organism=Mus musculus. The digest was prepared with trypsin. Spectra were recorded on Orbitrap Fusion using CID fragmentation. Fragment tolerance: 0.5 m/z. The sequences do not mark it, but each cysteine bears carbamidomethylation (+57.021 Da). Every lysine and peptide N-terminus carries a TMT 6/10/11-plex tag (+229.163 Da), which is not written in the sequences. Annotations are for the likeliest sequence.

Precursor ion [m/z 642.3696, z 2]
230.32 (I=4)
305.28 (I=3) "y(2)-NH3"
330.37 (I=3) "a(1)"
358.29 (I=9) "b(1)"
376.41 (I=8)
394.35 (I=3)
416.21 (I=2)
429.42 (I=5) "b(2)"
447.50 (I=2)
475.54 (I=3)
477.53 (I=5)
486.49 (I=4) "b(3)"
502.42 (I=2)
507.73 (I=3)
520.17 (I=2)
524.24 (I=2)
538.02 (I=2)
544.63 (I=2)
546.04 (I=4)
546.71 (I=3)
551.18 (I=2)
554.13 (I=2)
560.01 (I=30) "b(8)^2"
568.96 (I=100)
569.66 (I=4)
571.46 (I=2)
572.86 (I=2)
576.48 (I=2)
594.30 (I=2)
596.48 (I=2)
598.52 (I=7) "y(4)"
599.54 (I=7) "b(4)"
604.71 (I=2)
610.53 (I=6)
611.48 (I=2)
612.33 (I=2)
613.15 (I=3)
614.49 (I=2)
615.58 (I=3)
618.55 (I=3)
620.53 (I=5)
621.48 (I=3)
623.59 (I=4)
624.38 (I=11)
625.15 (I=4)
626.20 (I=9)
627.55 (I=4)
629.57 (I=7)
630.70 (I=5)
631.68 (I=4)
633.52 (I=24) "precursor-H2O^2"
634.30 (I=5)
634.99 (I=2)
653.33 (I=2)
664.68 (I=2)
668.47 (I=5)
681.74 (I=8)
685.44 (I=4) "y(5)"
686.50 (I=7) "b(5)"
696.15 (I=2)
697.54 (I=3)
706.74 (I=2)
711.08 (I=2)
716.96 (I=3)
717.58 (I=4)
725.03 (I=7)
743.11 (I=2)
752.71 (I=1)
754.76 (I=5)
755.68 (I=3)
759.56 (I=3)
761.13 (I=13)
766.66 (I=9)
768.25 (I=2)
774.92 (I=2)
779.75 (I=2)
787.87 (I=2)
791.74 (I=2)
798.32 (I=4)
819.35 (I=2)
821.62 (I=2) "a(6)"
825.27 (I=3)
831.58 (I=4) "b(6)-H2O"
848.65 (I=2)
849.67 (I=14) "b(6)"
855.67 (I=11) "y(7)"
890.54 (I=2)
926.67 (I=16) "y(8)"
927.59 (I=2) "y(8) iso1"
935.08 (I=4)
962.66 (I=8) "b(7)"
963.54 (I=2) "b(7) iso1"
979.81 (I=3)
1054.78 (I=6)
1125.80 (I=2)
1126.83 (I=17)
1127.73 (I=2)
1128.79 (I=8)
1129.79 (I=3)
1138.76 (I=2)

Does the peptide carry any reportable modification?
Modifications to report: none.

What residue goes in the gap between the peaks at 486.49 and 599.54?
A difference of 113.05 is observed; it matches leucine or isoleucine (L/I), residue mass 113.08.

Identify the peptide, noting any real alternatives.
QAGLSYIRF
Probability: 99%

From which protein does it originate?
ATP synthase F(1) complex subunit epsilon, mitochondrial (Atp5f1e, P56382), residues 7 to 15.

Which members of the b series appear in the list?
b1, b2, b3, b4, b5, b6, b7 and b8.